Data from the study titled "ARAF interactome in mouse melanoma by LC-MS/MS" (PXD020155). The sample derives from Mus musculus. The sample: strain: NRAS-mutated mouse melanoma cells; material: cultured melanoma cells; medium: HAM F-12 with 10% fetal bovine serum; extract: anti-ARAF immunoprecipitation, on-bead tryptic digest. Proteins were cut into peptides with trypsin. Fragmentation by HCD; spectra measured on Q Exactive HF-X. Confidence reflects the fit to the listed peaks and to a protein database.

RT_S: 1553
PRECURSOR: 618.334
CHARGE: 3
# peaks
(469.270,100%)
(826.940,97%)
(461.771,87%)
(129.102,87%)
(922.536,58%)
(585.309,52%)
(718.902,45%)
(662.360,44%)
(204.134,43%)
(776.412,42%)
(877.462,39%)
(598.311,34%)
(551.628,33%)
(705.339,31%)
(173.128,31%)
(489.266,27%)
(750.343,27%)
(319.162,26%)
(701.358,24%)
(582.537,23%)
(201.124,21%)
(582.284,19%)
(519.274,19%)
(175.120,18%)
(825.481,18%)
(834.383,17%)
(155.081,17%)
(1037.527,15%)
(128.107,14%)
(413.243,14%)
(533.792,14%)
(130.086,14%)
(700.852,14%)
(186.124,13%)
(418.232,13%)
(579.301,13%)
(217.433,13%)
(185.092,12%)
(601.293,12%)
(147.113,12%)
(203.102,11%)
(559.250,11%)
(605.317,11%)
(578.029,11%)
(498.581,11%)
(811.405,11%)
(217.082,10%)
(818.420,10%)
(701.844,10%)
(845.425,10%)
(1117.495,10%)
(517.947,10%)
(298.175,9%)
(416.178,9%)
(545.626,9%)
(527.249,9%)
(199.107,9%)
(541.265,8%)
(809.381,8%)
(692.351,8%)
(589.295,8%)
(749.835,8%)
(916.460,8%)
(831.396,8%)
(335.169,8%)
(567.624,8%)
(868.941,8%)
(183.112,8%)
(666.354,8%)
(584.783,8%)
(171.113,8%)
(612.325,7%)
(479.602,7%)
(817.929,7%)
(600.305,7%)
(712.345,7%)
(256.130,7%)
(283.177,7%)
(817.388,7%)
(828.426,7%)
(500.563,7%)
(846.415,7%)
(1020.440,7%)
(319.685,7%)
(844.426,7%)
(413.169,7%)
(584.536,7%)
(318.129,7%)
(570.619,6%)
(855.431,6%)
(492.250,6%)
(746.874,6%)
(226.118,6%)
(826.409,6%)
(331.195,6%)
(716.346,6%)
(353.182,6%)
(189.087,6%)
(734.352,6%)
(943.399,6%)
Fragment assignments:
y1+ +R	175.120
y8++	469.270
y9++ +E	533.792
y10++ +E	598.311
y11++ +K	662.360
y12++ +L	718.902
y13++ +D	776.412
y13+++	517.947
y14++ +T	826.940
y14+++	551.628
y15++ +T	877.462
b2+ +VT	201.124
b8+	916.460
b10++ +PR	585.309
y14-H2O++	817.929
y14-NH3++	818.420
y15-NH3++	868.941
b2-H2O+	183.112
a2+	173.128
parent-H2O+++	612.325
internal-TTD	318.129
Sequence: VTTDLKEEPRTAHSLR
Estimated probability: 99%
Modified residues: none
Formula: C78H133N25O27
Bonds covered: 10 of 15
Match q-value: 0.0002
Species: Mus musculus
Neutral mass: 1851.980 Da
Order not fixed by the main ion series: P9-R10, T11-L15